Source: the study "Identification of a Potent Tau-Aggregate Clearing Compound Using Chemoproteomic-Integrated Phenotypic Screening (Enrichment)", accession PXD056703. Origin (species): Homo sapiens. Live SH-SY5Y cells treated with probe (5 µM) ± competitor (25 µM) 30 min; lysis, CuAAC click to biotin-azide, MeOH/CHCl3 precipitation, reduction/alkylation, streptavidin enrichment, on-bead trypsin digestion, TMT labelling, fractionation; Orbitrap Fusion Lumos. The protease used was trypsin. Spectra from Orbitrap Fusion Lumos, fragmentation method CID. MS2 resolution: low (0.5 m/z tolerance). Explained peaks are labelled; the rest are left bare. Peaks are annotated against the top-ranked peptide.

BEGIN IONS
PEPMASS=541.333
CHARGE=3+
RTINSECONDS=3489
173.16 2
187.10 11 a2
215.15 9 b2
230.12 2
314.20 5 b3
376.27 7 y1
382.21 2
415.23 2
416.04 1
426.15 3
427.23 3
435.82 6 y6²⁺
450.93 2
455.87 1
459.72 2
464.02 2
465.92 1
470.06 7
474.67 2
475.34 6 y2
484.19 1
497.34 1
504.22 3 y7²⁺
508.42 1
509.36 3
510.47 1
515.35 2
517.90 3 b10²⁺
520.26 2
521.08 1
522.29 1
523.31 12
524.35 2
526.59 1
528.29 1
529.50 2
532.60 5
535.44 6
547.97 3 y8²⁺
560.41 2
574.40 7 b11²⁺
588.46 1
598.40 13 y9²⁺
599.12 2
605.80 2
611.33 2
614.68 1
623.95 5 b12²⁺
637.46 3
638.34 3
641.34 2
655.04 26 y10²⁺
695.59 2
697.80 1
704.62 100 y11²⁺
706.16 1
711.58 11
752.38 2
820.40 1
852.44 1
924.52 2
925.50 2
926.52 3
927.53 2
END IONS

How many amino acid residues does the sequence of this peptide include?
The peptide has 13 residues.

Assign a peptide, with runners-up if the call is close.
1. TIVITSHPGQIVK[+229.1629], probability 0.99

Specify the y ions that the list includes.
y1, y2, y6, y7, y8, y9, y10 and y11.

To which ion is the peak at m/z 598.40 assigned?
Ion y9²⁺ is the peak at m/z 598.40: the last 9 residues (TSHPGQIVK), charge 2+.

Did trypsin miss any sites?
None were missed.

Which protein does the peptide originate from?
DnaJ homolog subfamily A member 1 (DNAJA1, P31689), residues 284 to 296.